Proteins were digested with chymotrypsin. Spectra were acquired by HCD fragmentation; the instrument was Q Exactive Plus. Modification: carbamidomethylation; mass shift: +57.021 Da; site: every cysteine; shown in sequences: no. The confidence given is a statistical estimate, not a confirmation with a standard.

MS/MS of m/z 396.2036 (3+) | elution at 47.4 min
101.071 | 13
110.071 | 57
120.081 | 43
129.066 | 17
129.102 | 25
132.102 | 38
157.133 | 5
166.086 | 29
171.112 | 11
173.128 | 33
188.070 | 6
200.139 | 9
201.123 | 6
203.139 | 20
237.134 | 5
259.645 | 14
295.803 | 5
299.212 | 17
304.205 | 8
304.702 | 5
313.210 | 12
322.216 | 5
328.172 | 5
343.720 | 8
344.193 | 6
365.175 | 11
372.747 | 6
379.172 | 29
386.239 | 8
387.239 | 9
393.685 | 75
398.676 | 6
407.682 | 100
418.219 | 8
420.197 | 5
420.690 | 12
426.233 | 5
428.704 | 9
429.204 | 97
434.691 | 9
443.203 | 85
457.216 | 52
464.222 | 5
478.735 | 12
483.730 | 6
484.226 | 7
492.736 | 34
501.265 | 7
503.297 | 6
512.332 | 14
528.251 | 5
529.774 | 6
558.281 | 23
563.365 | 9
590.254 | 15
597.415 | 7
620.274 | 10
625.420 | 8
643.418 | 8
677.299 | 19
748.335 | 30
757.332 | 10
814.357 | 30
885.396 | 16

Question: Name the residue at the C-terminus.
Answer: That is leucine or isoleucine (L/I).

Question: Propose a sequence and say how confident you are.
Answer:
1) AGNRFSDHVAL - very strong, 99%

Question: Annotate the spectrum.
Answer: 101.071: a2, 110.071: immonium H, 120.081: immonium F, 129.066: b2, 132.102: y1, 203.139: y2, 328.172: int GNR, 418.219: int NRF, 434.691: b8-17^2, 443.203: b8^2, 483.730: b9-18^2, 484.226: b9-17^2, 492.736: b9^2, 528.251: b10^2, 529.774: y9^2, 558.281: y10^2, 748.335: b7, 885.396: b8

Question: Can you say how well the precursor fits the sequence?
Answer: m/z calculated: 396.2036. Resulting error: -0.1 ppm.

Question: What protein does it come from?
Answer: ATP-dependent RNA helicase A (DHX9, Q08211), residues 908 to 918.

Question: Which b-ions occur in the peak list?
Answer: b2, b7, b8, b9 and b10.